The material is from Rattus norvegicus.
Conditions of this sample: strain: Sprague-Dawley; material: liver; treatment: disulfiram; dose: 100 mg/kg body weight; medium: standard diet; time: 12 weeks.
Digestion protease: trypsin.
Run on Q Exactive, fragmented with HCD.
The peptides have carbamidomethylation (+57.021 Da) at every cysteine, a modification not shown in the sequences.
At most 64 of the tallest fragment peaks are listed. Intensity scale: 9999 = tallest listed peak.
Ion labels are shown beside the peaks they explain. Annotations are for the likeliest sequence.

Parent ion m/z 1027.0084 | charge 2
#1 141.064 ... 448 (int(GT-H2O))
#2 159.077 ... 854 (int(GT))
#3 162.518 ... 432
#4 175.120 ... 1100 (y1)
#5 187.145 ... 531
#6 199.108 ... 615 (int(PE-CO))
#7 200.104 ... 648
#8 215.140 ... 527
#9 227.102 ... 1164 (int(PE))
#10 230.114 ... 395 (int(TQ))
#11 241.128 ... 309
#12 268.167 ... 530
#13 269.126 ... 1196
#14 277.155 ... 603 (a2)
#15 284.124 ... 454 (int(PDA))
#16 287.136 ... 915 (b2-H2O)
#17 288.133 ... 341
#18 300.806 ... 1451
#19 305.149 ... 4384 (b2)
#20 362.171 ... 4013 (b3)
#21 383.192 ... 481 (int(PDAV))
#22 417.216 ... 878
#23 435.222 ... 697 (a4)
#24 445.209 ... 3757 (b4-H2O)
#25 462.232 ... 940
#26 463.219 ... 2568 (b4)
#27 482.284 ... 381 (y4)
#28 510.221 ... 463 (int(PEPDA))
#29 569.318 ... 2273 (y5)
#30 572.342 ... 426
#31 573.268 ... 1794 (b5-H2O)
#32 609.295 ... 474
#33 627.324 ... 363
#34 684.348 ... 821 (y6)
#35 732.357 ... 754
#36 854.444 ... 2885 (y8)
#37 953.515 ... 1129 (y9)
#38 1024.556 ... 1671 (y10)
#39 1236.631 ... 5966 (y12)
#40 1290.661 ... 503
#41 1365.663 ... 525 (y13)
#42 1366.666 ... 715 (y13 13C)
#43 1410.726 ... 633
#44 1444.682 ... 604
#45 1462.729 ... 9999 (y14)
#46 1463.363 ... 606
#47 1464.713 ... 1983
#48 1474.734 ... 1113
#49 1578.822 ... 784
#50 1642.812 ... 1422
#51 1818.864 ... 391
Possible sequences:
  [+27.9949]-YLGTQPEPDAVGLDSGHIR, 90%
Modified residues: formylation on the N-terminus
Calculated monoisotopic mass: 2051.9912 Da
Cleavages seen: 13 of 18
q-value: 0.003